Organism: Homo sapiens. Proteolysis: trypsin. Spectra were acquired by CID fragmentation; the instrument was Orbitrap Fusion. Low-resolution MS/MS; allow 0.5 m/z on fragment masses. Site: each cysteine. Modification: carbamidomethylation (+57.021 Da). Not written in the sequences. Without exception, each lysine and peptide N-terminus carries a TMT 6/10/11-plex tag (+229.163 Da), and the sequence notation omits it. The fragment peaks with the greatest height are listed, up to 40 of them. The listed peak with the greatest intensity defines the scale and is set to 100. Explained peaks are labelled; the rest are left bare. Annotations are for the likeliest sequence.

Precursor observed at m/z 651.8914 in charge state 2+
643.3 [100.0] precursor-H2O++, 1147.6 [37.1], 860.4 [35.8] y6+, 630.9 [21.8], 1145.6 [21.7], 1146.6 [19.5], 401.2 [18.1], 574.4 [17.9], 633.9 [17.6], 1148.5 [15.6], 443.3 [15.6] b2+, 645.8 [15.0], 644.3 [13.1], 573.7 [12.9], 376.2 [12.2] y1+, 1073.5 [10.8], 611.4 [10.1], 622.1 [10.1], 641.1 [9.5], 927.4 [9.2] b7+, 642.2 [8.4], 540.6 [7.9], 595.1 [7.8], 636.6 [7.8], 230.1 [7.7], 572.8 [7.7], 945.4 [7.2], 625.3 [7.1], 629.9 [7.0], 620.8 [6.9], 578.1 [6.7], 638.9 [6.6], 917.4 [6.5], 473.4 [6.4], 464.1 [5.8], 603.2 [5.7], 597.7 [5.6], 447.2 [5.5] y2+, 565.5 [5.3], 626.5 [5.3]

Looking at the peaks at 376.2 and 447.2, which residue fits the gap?
Here the gap is 71.0, a match for alanine (A) with its residue mass of 71.0.

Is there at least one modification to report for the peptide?
No reportable modification.

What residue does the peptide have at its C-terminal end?
It is lysine (K).

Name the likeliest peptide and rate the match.
GRPGQMAK, 99%